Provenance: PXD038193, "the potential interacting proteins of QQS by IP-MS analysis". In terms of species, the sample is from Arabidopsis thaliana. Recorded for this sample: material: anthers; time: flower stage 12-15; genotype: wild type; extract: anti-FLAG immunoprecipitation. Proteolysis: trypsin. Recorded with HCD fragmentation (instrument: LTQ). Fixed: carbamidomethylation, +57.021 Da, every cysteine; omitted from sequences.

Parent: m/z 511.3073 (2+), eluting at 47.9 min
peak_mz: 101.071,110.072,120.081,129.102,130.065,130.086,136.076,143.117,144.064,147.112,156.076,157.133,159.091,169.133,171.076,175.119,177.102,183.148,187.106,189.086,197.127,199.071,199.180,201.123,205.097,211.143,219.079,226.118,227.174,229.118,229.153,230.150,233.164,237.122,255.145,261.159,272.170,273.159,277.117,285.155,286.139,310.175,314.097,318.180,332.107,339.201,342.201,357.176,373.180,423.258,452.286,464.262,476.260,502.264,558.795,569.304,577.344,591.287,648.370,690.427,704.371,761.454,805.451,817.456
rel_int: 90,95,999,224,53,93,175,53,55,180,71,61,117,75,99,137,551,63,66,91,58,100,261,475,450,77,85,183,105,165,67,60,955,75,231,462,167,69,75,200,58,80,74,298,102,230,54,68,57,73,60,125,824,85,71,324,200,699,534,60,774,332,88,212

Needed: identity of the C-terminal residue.
Lysine (K).

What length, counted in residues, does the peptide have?
The peptide is 8 residues long.

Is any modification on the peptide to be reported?
Nope.

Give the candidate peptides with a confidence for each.
FIIPQLYK - very likely, 95%

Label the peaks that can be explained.
F immonium	120.08
a2	233.16
y5	648.37
b2	261.16
y6	761.45
int. IPQ	339.20
y1-H2O	129.10
y1	147.11
Y immonium	136.08
y1-NH3	130.09
Q immonium	101.07
int. PQLY	502.26
y2	310.18
y3	423.26
int. IIPQ	452.29